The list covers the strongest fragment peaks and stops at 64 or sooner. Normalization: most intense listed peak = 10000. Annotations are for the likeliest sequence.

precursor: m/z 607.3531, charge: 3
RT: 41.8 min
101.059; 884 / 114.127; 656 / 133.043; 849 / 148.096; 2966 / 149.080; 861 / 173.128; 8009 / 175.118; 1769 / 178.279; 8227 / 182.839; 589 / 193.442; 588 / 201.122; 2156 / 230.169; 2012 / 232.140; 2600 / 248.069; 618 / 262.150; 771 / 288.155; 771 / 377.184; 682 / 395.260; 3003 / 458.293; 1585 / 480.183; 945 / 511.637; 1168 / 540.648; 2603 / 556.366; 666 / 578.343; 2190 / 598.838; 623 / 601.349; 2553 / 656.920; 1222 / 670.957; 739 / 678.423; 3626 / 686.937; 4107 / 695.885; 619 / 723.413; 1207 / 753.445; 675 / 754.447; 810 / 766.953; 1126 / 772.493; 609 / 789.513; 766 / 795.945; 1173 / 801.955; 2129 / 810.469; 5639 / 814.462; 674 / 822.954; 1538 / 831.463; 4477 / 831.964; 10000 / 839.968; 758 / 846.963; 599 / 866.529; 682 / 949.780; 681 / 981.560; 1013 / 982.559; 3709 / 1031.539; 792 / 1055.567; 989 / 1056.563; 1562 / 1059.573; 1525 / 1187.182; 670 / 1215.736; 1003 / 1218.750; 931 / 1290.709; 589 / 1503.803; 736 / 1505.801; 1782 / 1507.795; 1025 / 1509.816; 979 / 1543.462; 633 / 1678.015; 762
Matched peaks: 175.12 is y1, 262.15 is y2, 789.51 is y5, 395.26 is y5^2, 686.94 is y8^2, 766.95 is y9^2, 511.64 is y9^3, 810.47 is y10^2, 540.65 is y10^3, 578.34 is y11^3, 201.12 is b2, 288.16 is b3, 1031.54 is b7, 723.41 is b9^2, 772.49 is y5-NH3, 678.42 is y8-NH3^2, 801.96 is y10-NH3^2, 814.46 is b11-H2O^2, 173.13 is a2, 601.35 is precursor-H2O^3, 133.04 is Imm-C(cam), 230.17 is cleaved tag
ID: SLSC[Carbamidomethyl]PK[TMT6plex]EGK[TMT6plex]LSR [99%]
PTMs: carbamidomethylation on C4, a TMT 6/10/11-plex tag on K6 and a TMT 6/10/11-plex tag on K9
Calculated mass: 1819.0391 Da
Precursor mass error: -0.9 ppm
Order not fixed by the main ion series: P5-E7, G8-K9

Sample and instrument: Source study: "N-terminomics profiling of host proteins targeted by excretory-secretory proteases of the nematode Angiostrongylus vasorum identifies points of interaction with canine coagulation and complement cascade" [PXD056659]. Organisms in this study: Canis lupus familiaris and Angiostrongylus vasorum. Experimental condition: material: plasma (citrate); health: healthy; tmt channels: Angiostrongylus vasorum ESP-treated and PBS control, 5 dogs each; extract: post-polymer N-terminal peptides (TAILS). Digestion protease: trypsin. The measurements used Orbitrap Fusion Lumos as the mass spectrometer and HCD for fragmentation.